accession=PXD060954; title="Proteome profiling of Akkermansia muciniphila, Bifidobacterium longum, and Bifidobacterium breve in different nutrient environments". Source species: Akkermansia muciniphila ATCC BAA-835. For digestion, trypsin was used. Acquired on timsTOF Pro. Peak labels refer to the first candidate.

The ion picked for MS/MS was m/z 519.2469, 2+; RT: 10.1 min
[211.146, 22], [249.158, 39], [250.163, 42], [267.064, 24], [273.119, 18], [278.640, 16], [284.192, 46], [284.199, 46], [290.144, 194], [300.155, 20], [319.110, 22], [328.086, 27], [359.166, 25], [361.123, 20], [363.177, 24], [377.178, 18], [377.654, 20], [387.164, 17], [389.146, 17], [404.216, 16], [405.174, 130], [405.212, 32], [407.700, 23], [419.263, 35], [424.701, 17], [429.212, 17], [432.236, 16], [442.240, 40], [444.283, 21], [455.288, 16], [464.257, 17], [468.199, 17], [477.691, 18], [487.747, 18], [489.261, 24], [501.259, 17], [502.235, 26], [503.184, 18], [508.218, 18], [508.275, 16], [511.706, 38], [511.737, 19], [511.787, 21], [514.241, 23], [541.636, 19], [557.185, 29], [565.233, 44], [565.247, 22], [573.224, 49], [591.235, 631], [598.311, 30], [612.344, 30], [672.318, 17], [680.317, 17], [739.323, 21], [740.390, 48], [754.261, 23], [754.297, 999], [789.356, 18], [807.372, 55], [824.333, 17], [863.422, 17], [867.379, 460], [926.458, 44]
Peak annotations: 754.297 is y6; 591.235 is y5; 867.379 is y7; 290.144 is y2; 405.174 is y3; 573.224 is y5-H2O; 284.199 is b3; 377.654 is y6 2+; 273.119 is y2-NH3; 387.164 is y3-H2O
Suggested sequence: AVIYADN[Deamidated]DR
Assignment confidence: 0.99
Competing matches: none close
Modifications: deamidation on N7; Elemental formula: C44H68N12O17; Calculated mass: 1036.4825 Da; Precursor mass error: -3.2 ppm; Share of listed intensity explained: 66%; Cleavages seen: 5 of 8; Taxon: Akkermansia muciniphila; Neutral mass: 1036.479 Da; Order not shown by the fragments: A1-V2, A5-D6, D8-R9